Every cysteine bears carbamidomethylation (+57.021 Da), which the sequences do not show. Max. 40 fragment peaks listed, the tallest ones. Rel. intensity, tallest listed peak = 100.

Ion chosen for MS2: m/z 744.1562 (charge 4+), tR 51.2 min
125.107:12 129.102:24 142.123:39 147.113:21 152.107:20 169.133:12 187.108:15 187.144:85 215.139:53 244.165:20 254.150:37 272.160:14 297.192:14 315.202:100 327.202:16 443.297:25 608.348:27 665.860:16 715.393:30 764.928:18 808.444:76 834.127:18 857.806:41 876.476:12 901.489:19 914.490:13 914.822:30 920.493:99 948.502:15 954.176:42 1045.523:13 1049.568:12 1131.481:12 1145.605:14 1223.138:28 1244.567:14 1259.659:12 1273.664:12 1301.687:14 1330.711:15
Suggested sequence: LTGMAFRVPTANVSVVDLTCRLEKPAK
Confidence: 99%
Could also be: none
Monoisotopic mass: 2972.5940 Da; Precursor mass error: +0.6 ppm; Intensity explained: 78%; Bonds covered: 16 of 26; Source protein: Glyceraldehyde-3-phosphate dehydrogenase (GAPDH, P04406); Protein's organism: Homo sapiens; Neutral mass: 2972.596 Da
Fragment assignments: 129.10 -> y1-H2O | 147.11 -> y1 | 187.11 -> int(VS) | 187.14 -> a2 | 215.14 -> b2 | 244.17 -> a3 | 254.15 -> b3-H2O | 272.16 -> b3 | 297.19 -> y3-H2O | 315.20 -> y3 | 443.30 -> y4 | 608.35 -> y10²⁺ | 665.86 -> y11²⁺ | 715.39 -> y12²⁺ | 764.93 -> y13²⁺ | 808.44 -> y14²⁺ | 834.13 -> y22³⁺ | 857.81 -> y23³⁺ | 876.48 -> b8 | 901.49 -> y24³⁺ | 920.49 -> y25³⁺ | 954.18 -> y26³⁺ | 1049.57 -> y19²⁺ | 1145.61 -> b11 | 1259.66 -> b12 | 1330.71 -> y11

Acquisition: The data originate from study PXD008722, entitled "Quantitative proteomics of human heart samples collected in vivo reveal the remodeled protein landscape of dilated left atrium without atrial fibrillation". Source species: Homo sapiens. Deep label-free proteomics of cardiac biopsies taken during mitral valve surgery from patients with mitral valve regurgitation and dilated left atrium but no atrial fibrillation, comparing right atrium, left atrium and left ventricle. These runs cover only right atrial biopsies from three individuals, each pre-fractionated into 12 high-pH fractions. Recorded for this sample: material: right atrium biopsy; clinical group: mitral valve regurgitation; fraction: 6. Peptides were generated by digestion with trypsin. The peptide ions were fragmented by HCD; the mass spectrometer was Q Exactive.